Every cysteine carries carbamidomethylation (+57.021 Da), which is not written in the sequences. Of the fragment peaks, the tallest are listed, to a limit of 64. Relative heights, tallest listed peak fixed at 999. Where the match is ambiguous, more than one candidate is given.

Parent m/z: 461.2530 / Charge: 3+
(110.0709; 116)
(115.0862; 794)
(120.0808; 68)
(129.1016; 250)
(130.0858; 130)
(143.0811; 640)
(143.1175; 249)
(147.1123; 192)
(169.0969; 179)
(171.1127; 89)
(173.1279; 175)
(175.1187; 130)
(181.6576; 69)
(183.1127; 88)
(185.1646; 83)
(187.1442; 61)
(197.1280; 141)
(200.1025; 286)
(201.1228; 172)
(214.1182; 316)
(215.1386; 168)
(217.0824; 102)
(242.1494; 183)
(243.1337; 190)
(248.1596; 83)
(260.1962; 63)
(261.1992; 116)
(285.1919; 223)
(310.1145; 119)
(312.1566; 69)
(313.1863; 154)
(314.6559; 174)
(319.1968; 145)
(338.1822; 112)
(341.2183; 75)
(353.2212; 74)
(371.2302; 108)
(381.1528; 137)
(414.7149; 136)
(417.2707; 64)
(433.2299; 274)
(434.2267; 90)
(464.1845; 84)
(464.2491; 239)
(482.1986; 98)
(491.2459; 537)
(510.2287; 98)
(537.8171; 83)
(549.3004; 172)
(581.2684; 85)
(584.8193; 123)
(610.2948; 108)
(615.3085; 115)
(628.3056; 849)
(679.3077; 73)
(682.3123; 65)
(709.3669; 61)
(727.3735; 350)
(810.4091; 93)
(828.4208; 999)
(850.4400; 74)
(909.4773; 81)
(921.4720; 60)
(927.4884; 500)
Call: AAAAGLVTVHGDATK (prob. 99%)
PTMs: none | Chemical formula: C59H100N18O20 | Precursor mass error: +0.8 ppm | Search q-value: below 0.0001 | Protein's organism: Mycobacterium tuberculosis | Precursor neutral mass: 1380.737 Da | Residues whose order the peaks leave open: G5-L6
Marked peaks: y8 (828.4208), y6 (628.3056), a2 (115.0862), b2 (143.0811), y5 (491.2459), y9 (927.4884), y7 (727.3735), b3 (214.1182), int(AAG) (200.1025), y1-H2O (129.1016), int(GL-CO) (143.1175), y9²⁺ (464.2491), y1 (147.1123), int(AGL) (242.1494), int(VT-CO) (173.1279), y6²⁺ (314.6559), int(VT) (201.1228), y11²⁺ (549.3004), int(AAGL) (313.1863), y3 (319.1968), int(HGDA) (381.1528), y8²⁺ (414.7149), y1-NH3 (130.0858), y12²⁺ (584.8193), int(HGD) (310.1145), H immonium (110.0709), int(TVH) (338.1822), int(GLVT) (371.2302), y6-H2O (610.2948), y8-H2O (810.4091), y4 (434.2267), int(GL) (171.1127), int(VT-H2O) (183.1127), y2 (248.1596), y9-H2O (909.4773), int(AGLV) (341.2183), y7-H2O (709.3669)

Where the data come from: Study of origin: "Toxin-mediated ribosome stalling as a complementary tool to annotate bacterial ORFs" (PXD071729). Sample: Mycobacterium tuberculosis H37Rv. Proteins were cut into peptides with trypsin. The data come from Orbitrap Eclipse.